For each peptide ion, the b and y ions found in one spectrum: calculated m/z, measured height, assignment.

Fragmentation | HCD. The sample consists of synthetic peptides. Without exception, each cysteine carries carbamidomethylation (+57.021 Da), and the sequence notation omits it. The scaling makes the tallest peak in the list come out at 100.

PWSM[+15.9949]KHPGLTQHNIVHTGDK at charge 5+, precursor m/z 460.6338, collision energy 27
506.267 (100)(y14^3+) 420.209 (48)(y4) 510.914 (41)(b13^3+)
557.268 (35)(y5) 510.765 (35)(y9^2+) 284.139 (29)(b2)
656.336 (28)(y6) 147.113 (27)(y1) 442.235 (25)(y8^2+)
548.609 (25)(b14^3+) 319.161 (23)(y3) 640.316 (19)(b11^2+)
392.184 (15)(b6^2+) 472.900 (14)(b12^3+) 710.371 (13)(y13^2+)
340.846 (12)(y9^3+) 525.763 (12)(b9^2+) 576.287 (12)(b10^2+)
672.674 (12)(y18^3+) 279.138 (10)(y5^2+) 769.420 (10)(y7)
883.463 (10)(y8) 681.860 (8)(y12^2+) 581.631 (8)(b15^3+)
257.145 (7)(y7^3+) 627.318 (7)(b16^3+) 473.916 (6)(y13^3+)
262.140 (6)(y2) 210.608 (5)(y4^2+) 385.214 (5)(y7^2+)

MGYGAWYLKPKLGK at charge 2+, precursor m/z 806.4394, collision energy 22
542.366 (100)(y5) 946.608 (99)(y8) 670.461 (97)(y6)
1132.688 (76)(y9) 783.545 (71)(y7) 942.418 (47)(b8)
204.134 (46)(y2) 1070.513 (45)(b9) 630.877 (44)(y11^2+)
1408.745 (39)(b12) 666.270 (36)(b6) 480.191 (31)(b5)
1295.661 (31)(b11) 704.876 (29)(b12^2+) 317.218 (29)(y3)

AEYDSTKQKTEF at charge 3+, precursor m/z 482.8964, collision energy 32
623.801 (100)(y10^2+) 201.087 (65)(b2) 542.269 (60)(y9^2+)
484.756 (40)(y8^2+) 166.086 (38)(y1) 968.505 (27)(y8)
688.322 (26)(y11^2+) 780.425 (25)(y6) 524.271 (25)(y4)
652.330 (18)(y5) 1083.532 (16)(y9) 881.473 (13)(y7)
441.240 (12)(y7^2+) 396.177 (6)(y3) 295.129 (6)(y2)
390.716 (5)(y6^2+)

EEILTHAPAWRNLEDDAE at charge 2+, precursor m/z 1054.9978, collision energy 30
1315.591 (100)(y11) 1386.628 (40)(y12) 259.092 (37)(b2)
372.177 (27)(b3) 945.953 (19)(b16^2+) 794.404 (17)(b7)
1523.687 (15)(y13) 723.367 (15)(b6) 1624.735 (13)(y14)
812.871 (11)(y14^2+) 485.261 (11)(b4) 766.404 (9)(b13^2+)
990.477 (8)(y17^2+)

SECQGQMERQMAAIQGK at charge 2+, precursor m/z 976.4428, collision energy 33
204.134 (100)(y2) 332.193 (96)(y3) 445.277 (50)(y4)
1507.609 (50)(b13) 1620.693 (42)(b14) 868.405 (40)(y15^2+)
718.789 (37)(b12^2+) 516.314 (36)(y5) 754.308 (29)(b13^2+)
587.351 (26)(y6) 617.751 (24)(b10^2+) 1365.534 (23)(b11)
377.113 (22)(b3) 1436.572 (21)(b12) 1002.551 (19)(y9)
683.271 (19)(b11^2+) 1262.634 (18)(y11) 1447.714 (17)(y13)
1106.435 (16)(b9) 147.113 (15)(y1) 217.082 (14)(b2)
1234.494 (14)(b10) 724.361 (7)(y13^2+) 1390.693 (7)(y12)
1748.751 (6)(b15) 690.251 (6)(b6) 718.392 (5)(y7)

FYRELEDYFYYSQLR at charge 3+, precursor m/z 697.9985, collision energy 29
666.357 (100)(y5) 829.420 (89)(y6) 953.436 (59)(b7)
503.294 (58)(y4) 1116.500 (50)(b8) 1263.568 (27)(b9)
976.489 (27)(y7) 477.222 (12)(b7^2+) 175.119 (9)(y1)
416.262 (9)(y3) 311.139 (8)(b2) 288.203 (7)(y2)
1426.631 (7)(b10) 838.409 (7)(b6) 558.753 (6)(b8^2+)
415.214 (5)(y6^2+) 709.367 (4)(b5) 333.682 (3)(y5^2+)
632.288 (3)(b9^2+) 596.283 (2)(b4) 467.240 (2)(b3)
1139.552 (1)(y8) 419.708 (1)(b6^2+) 795.351 (1)(b11^2+)

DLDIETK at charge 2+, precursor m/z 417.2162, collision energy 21
605.314 (100)(y5) 229.118 (30)(b2) 490.287 (15)(y4)
248.160 (8)(y2) 344.145 (8)(b3) 377.203 (6)(y3)
359.703 (4)(y6^2+) 147.113 (3)(y1) 718.398 (1)(y6)
457.229 (1)(b4) 586.272 (1)(b5) 687.320 (1)(b6)

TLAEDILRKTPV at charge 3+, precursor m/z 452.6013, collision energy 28
571.332 (100)(y10^2+) 215.139 (46)(y2) 627.874 (12)(y11^2+)
535.814 (10)(y9^2+) 471.293 (7)(y8^2+) 941.578 (6)(y8)
713.467 (5)(y6) 413.779 (5)(y7^2+) 316.187 (3)(y3)
600.383 (3)(y5) 1040.610 (2)(b9) 1070.620 (1)(y9)
520.809 (1)(b9^2+) 286.176 (1)(b3) 444.282 (1)(y4)
118.086 (1)(y1) 357.237 (1)(y6^2+) 1141.658 (1)(y10)
619.859 (1)(b11^2+) 530.246 (1)(b5)

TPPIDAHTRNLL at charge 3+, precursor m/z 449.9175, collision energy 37
939.501 (100)(y8) 824.474 (54)(y7) 616.378 (52)(y5)
753.437 (38)(y6) 575.322 (34)(y10^2+) 1052.585 (22)(y9)
199.108 (17)(b2) 377.222 (17)(y6^2+) 526.796 (17)(y9^2+)
470.254 (16)(y8^2+) 515.330 (14)(y4) 412.741 (13)(y7^2+)
132.102 (10)(y1) 623.849 (7)(y11^2+) 1149.637 (6)(y10)
245.186 (2)(y2) 495.262 (1)(b9^2+) 296.160 (1)(b3)

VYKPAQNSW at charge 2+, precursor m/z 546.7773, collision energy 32
830.416 (100)(y7) 702.321 (72)(y6) 205.097 (65)(y1)
292.129 (42)(y2) 993.479 (36)(y8) 888.457 (23)(b8)
263.139 (23)(b2) 687.382 (19)(b6) 801.425 (18)(b7)
534.231 (6)(y4) 406.172 (6)(y3) 444.732 (5)(b8^2+)
559.324 (4)(b5) 401.216 (4)(b7^2+) 391.234 (4)(b3)
605.268 (2)(y5)

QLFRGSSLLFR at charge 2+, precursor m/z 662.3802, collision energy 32
175.119 (100)(y1) 779.441 (85)(y7) 1002.573 (68)(b9)
889.489 (50)(b8) 1149.641 (38)(b10) 242.150 (19)(b2)
776.405 (15)(b7) 722.420 (12)(y6) 541.809 (12)(y9^2+)
635.388 (12)(y5) 322.187 (11)(y2) 545.319 (11)(b4)
435.271 (10)(y3) 598.351 (10)(y10^2+) 468.275 (8)(y8^2+)
445.248 (7)(b8^2+) 548.355 (7)(y4)